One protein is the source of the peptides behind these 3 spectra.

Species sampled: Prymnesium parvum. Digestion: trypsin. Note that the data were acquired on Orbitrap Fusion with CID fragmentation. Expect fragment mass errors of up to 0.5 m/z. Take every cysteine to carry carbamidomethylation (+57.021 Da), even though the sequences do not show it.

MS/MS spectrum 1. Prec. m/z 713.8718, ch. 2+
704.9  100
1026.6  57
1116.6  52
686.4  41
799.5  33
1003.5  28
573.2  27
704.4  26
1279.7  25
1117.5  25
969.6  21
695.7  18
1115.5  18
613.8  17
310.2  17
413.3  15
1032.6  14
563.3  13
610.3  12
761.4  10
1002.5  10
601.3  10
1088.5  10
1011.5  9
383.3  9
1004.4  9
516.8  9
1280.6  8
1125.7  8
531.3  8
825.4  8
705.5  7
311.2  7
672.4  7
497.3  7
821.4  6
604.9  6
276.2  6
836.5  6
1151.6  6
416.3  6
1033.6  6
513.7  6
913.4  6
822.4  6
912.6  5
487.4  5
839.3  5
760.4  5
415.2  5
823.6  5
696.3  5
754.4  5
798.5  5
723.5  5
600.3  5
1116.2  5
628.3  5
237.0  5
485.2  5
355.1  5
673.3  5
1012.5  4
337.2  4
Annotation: 276.2: y2; 413.3: y3; 573.2: y4; 686.4: y5; 799.5: y6; 912.6: y7; 969.6: y8; 1026.6: y9; 513.7: y9 2+; 1125.7: y10; 563.3: y10 2+; 613.8: y11 2+; 628.3: b7; 1151.6: b11; 1279.7: y12-H2O; 383.3: b4-H2O; 497.3: b6-H2O; 610.3: b7-H2O; 723.5: b8-H2O; 836.5: b9-H2O; 704.9: precursor-H2O 2+; 1280.6: y12-H2O 13C
Interpretation: EATVGGLILCHTR 99%

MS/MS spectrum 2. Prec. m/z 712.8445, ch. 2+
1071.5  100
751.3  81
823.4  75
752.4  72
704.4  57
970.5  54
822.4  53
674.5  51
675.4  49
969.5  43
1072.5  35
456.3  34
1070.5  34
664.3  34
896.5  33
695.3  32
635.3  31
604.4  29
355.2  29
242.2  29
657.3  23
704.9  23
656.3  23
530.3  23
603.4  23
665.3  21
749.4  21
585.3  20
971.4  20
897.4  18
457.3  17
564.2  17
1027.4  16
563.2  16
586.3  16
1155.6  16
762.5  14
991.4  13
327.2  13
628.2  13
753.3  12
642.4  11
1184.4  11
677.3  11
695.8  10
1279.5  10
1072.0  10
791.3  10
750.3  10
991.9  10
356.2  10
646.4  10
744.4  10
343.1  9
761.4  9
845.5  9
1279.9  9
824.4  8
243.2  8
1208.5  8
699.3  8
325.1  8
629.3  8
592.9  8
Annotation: 563.2: y5; 664.3: y6; 751.3: y7; 822.4: y8; 969.5: y9; 1070.5: y10; 242.2: b3; 355.2: b4; 456.3: b5; 603.4: b6; 674.5: b7; 761.4: b8; 585.3: b6-H2O; 656.3: b7-H2O; 327.2: a4; 646.4: a7; 356.2: b4 13C
Interpretation: GLAITFASTDDDAK 99%

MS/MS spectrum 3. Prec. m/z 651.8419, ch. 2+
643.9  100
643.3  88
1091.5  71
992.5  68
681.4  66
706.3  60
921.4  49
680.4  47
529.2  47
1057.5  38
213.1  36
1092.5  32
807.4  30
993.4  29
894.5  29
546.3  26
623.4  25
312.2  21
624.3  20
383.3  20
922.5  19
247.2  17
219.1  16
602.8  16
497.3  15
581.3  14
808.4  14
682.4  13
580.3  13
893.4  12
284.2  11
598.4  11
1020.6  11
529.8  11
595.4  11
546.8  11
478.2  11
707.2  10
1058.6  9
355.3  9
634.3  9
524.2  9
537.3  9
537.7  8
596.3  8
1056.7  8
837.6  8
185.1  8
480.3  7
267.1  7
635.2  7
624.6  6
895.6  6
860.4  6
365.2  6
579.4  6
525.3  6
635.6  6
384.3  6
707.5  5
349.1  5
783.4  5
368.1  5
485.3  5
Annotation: 284.2: y2; 680.4: y6; 893.4: y9; 1056.7: y10; 529.2: y10 2+; 247.2: b2; 524.2: b5; 623.4: b6; 267.1: y2-NH3; 219.1: a2; 595.4: a6; 643.3: precursor-H2O 2+
Interpretation: VFYGGVPVAEHK 99%

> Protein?
RNA helicase (AB1Y20_005435, A0AB34J456).

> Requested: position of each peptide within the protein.
EATVGGLILCHTR (106-118), VFYGGVPVAEHK (142-153), GLAITFASTDDDAK (379-392).

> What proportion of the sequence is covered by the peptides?
The sequence coverage is 39 of 420 residues, equal to 9%.